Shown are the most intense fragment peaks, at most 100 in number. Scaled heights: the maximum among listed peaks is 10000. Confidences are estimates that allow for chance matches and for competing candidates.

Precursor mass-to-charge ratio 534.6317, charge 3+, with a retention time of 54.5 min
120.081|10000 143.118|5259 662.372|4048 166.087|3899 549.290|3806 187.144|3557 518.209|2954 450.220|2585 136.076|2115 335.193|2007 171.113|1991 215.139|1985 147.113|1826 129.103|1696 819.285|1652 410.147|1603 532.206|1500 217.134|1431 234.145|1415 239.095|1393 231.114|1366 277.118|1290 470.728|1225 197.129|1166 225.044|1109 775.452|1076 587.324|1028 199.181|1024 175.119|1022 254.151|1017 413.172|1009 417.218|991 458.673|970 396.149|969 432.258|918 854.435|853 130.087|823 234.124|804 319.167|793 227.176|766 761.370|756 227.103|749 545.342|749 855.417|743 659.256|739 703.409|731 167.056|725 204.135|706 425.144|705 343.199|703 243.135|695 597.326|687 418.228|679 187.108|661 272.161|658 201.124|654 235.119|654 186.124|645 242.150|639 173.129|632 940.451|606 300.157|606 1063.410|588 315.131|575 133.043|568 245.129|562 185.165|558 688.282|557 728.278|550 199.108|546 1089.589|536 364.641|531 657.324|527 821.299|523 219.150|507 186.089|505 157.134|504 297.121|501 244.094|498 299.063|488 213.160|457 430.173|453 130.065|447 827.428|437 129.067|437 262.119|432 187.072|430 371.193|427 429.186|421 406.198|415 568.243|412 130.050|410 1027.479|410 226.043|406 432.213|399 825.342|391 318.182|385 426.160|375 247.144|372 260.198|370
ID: GITLQANELLVDTSK
Est. probability: 99%
Modified residues: none
Molecular formula: C69H120N18O25
Precursor error: +3.8 ppm
Intensity explained: 29%
Backbone bonds with an ion: 10 of 14
Precursor neutral mass: 1600.873 Da
Residues whose order the peaks leave open: G1-I2, L4-Q5, A6-E8
What each peak is: y1-H2O (129.10); y1-NH3 (130.09); a2 (143.12); y1 (147.11); b2 (171.11); y2 (234.15); b3-H2O (254.15); b3 (272.16); ANE-H2O internal (297.12); ANE internal (315.13); y3 (335.19); TLQ internal (343.20); y4-H2O (432.21); y4 (450.22); y5 (549.29); y6 (662.37); y7 (775.45); b8 (827.43); y10 (1089.59)
Likely interfering peptide: DGDHPHC[Carbamidomethyl]PFLEEF (3+), giving y1 (166.09); b4 (425.14); b6 (659.26); b7 (819.29); b9 (1063.41)

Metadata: Digestion of the proteins employed trypsin. The experiment used HCD for fragmentation.